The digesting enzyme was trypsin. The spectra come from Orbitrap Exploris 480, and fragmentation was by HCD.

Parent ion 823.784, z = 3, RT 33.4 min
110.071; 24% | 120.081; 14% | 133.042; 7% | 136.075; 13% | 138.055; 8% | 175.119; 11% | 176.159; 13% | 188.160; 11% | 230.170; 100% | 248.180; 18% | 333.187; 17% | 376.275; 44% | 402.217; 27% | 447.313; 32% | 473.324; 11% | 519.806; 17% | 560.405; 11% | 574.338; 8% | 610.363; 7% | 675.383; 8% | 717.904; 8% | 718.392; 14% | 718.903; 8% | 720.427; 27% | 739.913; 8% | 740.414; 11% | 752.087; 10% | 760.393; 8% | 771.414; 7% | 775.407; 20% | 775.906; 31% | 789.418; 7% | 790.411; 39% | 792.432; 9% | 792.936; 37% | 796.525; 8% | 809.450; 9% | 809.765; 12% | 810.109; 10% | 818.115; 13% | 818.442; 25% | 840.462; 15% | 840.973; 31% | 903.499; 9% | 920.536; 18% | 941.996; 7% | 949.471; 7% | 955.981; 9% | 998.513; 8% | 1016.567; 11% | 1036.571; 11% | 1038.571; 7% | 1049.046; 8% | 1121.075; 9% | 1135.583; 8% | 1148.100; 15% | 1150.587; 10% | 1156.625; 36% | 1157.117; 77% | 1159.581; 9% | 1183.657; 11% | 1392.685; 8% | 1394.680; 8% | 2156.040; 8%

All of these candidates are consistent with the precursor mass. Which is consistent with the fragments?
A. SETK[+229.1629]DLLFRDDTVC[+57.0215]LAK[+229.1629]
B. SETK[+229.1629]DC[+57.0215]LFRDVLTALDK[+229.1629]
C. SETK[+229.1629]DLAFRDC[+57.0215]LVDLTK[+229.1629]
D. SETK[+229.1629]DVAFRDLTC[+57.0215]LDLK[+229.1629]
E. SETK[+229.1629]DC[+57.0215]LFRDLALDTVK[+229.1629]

Answer: A
b and y ions with a match: 13 for A, 4 for B, 5 for C, 4 for D and 4 for E.

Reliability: firm
Annotation: {"120.081": "imm F", "133.042": "imm C(cam)", "230.170": "tag ion", "376.275": "y1", "447.313": "y2", "560.405": "y3", "574.338": "internal-TK[+229.1629]D", "675.383": "b4", "717.904": "b10++", "718.392": "y10-H2O++", "720.427": "y4", "775.407": "b11++", "775.906": "b11++ isotope", "790.411": "b5", "818.115": "precursor-NH3+++", "840.462": "y12++", "903.499": "b6", "920.536": "y6", "1016.567": "b7", "1150.587": "y8"}